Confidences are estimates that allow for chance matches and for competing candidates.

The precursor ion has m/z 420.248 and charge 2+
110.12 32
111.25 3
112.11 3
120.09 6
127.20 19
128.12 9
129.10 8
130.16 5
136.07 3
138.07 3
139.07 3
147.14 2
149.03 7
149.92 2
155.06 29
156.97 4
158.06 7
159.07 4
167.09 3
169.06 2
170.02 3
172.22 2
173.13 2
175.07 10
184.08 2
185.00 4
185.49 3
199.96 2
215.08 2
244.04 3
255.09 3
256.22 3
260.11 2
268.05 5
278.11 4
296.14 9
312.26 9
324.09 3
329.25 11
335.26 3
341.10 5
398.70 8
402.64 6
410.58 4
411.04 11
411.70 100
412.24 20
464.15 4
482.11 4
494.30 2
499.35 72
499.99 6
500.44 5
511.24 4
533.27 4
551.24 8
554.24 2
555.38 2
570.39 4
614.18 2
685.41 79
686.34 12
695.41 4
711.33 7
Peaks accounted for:
- 175.07: y1 +R
- 329.25: y3 +GP
- 499.35: y5 +GL
- 685.41: y6 +W
- 155.06: b1 +(+26)-K
- 341.10: b2 +W
- 511.24: b4 +GL
- 312.26: y3-NH3
- 494.30: b4-NH3
- 551.24: b5-NH3
- 127.20: a1
- 411.70: parent-H2O++
- 686.34: y6 13C
Interpretation: (+26)-KWGLGPR (confidence 0.85)
Modified residues: an acetaldehyde adduct on the N-terminus
Calculated monoisotopic mass: 838.4814 Da
Cleavages seen: 4 of 6
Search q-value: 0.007
Observed mass: 838.481 Da
Order not fixed by the main ion series: G3-L4, G5-P6

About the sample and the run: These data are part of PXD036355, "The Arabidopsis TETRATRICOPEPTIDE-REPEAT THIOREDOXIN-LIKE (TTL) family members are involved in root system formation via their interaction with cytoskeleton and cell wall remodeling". The material is from Arabidopsis thaliana. Conditions of this sample: material: seedlings (2-week-old); extract: anti-GFP immunoprecipitate. Enzyme: trypsin. Data acquired on Orbitrap Fusion. Expect fragment mass errors of up to 0.5 m/z.